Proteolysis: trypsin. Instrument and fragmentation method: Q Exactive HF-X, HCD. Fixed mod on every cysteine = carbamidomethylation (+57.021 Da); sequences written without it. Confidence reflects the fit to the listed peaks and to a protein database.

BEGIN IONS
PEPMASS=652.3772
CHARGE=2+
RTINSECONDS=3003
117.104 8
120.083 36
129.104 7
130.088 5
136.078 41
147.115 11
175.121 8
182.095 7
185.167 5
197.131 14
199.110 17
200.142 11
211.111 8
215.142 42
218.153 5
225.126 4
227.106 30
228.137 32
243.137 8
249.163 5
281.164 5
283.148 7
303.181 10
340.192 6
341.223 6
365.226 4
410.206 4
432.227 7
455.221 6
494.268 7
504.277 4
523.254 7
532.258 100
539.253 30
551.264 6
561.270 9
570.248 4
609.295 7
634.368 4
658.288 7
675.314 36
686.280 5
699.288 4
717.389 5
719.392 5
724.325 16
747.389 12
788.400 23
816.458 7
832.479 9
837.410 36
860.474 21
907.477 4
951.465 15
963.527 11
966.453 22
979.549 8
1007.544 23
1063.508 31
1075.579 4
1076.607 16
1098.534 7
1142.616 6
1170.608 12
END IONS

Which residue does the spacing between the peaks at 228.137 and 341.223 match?
Delta = 113.086; match: leucine or isoleucine (L/I) (residue mass 113.084).

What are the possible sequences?
VQLFVENEVVK
Est. probability: 99%

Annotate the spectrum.
immonium F	120.08
y1-H2O	129.10
y1-NH3	130.09
y1	147.12
a2	200.14
b2-NH3	211.11
b2	228.14
b3	341.22
y6	717.39
y7	816.46
y8	963.53
y9	1076.61
Apparently also in the isolation window: GSSYRPVIFYLNEEQR [z=3] - y1 175.12, y2 303.18, y3 432.23, b5 551.26, y4 561.27, y5 675.31, b7 747.39, y6 788.40, b8 860.47, y7 951.47, b9 1007.54, y8 1098.53, b10 1170.61